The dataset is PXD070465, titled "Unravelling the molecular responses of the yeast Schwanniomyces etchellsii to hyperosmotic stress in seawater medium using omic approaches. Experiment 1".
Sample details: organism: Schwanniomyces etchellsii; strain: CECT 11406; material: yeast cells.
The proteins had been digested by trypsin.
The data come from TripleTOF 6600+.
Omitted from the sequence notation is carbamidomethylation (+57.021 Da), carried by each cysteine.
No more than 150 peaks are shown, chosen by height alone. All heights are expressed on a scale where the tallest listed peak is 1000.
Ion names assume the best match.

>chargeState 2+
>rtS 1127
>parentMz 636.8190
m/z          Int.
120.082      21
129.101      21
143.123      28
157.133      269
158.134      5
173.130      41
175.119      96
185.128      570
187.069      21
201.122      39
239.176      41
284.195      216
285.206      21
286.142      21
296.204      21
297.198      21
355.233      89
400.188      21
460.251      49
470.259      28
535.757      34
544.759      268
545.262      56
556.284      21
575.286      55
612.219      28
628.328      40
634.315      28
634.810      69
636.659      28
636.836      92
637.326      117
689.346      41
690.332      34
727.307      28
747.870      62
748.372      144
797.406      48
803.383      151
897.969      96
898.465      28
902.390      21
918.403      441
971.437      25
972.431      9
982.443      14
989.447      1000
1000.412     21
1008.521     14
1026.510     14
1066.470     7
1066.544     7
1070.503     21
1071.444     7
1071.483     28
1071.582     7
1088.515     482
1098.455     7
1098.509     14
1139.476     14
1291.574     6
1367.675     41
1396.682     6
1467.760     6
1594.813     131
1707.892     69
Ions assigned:
a2: 157.13
a2 M+1: 158.13
y1: 175.12
b2: 185.13
internal AD: 187.07
b3: 284.20
b4: 355.23
b5: 470.26
y9-18^2: 535.76
y9^2: 544.76
y9^2 M+1: 545.26
y4: 575.29
y6: 803.38
y7: 918.40
y8-18: 971.44
y8: 989.45
y9-18: 1070.50
y9-17: 1071.48
y9: 1088.52
b10: 1098.51
Peptide call: ALVADNNDWVR (confidence 0.99)
Mods: none | Chemical formula: C55H85N17O18 | Mass error: -1.9 ppm | Backbone bonds with an ion: 6 of 10 | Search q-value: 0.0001 | Order not shown by the fragments: A1-L2, D8-V10